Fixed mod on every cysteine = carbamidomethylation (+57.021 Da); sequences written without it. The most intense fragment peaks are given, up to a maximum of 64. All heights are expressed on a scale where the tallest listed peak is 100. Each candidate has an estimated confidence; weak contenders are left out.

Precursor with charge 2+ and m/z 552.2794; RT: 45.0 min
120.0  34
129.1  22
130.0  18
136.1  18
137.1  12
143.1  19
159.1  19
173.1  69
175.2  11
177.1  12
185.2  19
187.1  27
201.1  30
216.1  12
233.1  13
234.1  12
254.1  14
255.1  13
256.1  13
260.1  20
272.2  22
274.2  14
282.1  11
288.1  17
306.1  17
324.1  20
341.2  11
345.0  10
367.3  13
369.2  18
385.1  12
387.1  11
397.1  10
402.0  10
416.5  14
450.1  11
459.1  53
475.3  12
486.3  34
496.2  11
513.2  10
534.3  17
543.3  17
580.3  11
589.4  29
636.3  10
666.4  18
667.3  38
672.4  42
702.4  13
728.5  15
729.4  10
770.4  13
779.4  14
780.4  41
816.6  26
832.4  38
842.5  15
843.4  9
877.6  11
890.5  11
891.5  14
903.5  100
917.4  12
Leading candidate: SIACWTLSR(+10.01)
Probability correct: 99%
Modifications: a heavy SILAC label on R9 | Monoisotopic mass: 1102.5469 Da | Error: -2.4 ppm | Bond coverage: 5 of 8 | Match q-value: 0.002 | Protein: Transportin-2 (TNPO2, O14787) | Protein positions: 453-461 | Measured neutral mass: 1102.544 Da | Residues whose order the peaks leave open: S1-I2, T6-S8
Peak annotations:
- y_7, 903.5
- a_2, 173.1
- y_5, 672.4
- y_6, 832.4
- y_4, 486.3
- b_2, 201.1
- y_2 or b_3, 272.2
- immonium W, 159.1
- y_1, 185.2
- precursor-H2O^2, 543.3
- b_3-H2O or y_2-H2O, 254.1
- y_3-H2O, 367.3

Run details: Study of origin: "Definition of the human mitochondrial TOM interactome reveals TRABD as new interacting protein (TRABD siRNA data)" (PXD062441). Origin (species): Homo sapiens. Sample details: strain: HEK293 Flp-In T-REx; material: whole cell lysate; medium: SILAC DMEM high glucose with 10% dialyzed FBS; time: 72 h after siRNA transfection; silac mix: TRABD siRNA versus non-targeting siRNA. The digestion used trypsin. The instrument in this experiment was Orbitrap Ascend; ions were fragmented by HCD. MS2 resolution: low (0.5 m/z tolerance).